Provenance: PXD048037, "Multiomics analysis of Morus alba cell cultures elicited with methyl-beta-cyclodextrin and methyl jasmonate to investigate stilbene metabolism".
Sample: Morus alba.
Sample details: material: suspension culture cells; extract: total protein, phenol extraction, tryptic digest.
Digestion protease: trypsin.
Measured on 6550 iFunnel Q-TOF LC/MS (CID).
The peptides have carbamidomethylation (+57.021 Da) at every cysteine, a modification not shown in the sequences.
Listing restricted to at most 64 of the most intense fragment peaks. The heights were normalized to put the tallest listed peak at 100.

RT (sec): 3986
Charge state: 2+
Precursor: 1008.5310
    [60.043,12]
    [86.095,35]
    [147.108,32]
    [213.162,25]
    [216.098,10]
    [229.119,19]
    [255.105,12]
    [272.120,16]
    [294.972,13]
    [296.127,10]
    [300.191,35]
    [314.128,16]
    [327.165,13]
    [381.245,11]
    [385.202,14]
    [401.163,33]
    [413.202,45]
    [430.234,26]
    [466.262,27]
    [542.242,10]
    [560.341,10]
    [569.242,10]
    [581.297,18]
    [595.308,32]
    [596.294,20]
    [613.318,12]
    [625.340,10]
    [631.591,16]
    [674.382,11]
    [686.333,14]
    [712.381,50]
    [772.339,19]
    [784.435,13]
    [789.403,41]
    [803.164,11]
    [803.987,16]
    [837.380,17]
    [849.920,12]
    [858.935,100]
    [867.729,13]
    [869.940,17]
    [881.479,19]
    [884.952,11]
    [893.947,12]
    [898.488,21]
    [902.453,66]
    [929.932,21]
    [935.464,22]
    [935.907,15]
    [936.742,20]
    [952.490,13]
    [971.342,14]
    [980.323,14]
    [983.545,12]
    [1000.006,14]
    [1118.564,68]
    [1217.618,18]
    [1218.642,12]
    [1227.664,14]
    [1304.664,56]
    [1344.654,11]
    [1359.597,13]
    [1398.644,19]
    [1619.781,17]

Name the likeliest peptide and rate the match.
LVSPSEVSVDTIDGGNTVVK, near certain, 99%

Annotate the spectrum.
y17++ at 858.94 | y11 at 1118.56 | y18++ at 902.45 | y13 at 1304.66 | b7 at 712.38 | PSEV internal at 413.20 | y8 at 789.40 | b3 at 300.19 | imm(L/I) at 86.10 | SPSE internal at 401.16 | b6-H2O at 595.31 | b5-H2O at 466.26 | b2 at 213.16 | b9 at 898.49 | EV internal at 229.12 | y12 at 1217.62 | prec-NH3++ at 1000.01 | b12 at 1227.66 | y18-NH3++ at 893.95 | imm(S) at 60.04 | y17-H2O++ at 849.92 | b6 at 613.32 | y7 at 674.38 | y5 at 560.34 | NT internal at 216.10